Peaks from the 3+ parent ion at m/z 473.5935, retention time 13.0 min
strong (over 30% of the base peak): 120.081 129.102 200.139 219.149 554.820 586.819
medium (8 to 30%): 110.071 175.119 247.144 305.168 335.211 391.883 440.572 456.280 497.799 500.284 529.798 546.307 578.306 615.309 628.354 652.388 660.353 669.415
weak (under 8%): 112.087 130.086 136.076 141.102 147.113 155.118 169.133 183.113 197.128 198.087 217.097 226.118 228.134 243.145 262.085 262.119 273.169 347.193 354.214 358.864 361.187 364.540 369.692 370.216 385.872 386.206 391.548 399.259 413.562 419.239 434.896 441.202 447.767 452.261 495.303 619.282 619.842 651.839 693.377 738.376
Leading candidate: VFNM(+15.99)NKPGALRR
How sure: 99%
Modifications: oxidation on M4; Molecular formula: C61H103N21O16S; Calculated monoisotopic mass: 1417.7612 Da; Mass error: -1.8 ppm; Share of listed intensity explained: 64%; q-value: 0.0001; Protein: Uridylate kinase (pyrH, B6EK55); Location: 217-228; Species: Aliivibrio salmonicida; Neutral mass: 1417.759 Da; Residues the ladder does not order: P7-R11
Fragment assignments: 112.087 [immonium R-NH3] | 120.081 [immonium F] | 175.119 [y1+] | 219.149 [a2+] | 226.118 [PGA internal] | 243.145 [NK internal] | 247.144 [b2+] | 262.085 [NM(+15.99) internal] | 262.119 [FN internal] | 335.211 [y6++] | 354.214 [KPGA internal] | 361.187 [b3+] | 391.548 [y10+++] | 391.883 [y10+++ iso1] | 399.259 [y7++] | 440.572 [y11+++] | 447.767 [y8-NH3++] | 452.261 [precursor-CH4SO+++] | 456.280 [y8++] | 495.303 [PGALR internal] | 497.799 [y9-CH4SO++] | 529.798 [y9++] | 554.820 [y10-CH4SO++] | 578.306 [y10-NH3++] | 586.819 [y10++] | 628.354 [y11-CH4SO++] | 651.839 [y11-NH3++] | 652.388 [y6-NH3+] | 660.353 [y11++] | 669.415 [y6+]

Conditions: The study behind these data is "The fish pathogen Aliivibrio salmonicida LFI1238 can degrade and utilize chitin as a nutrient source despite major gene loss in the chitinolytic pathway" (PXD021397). Sample: Aliivibrio salmonicida LFI1238. Cultures in minimal medium with 1% beta-chitin harvested at mid-exponential phase; supernatant, pellet and chitin-bound fractions; BugBuster lysis, TCA precipitation, short SDS-gel cleanup, in-gel trypsin digestion, C18 ZipTip; label-free LC-MS/MS on Q Exactive. Experimental condition: strain: LFI1238; medium: minimal medium with 1% beta-chitin as sole carbon source; time: mid-exponential phase. Proteolysis was carried out with trypsin. Measured on Q Exactive (HCD).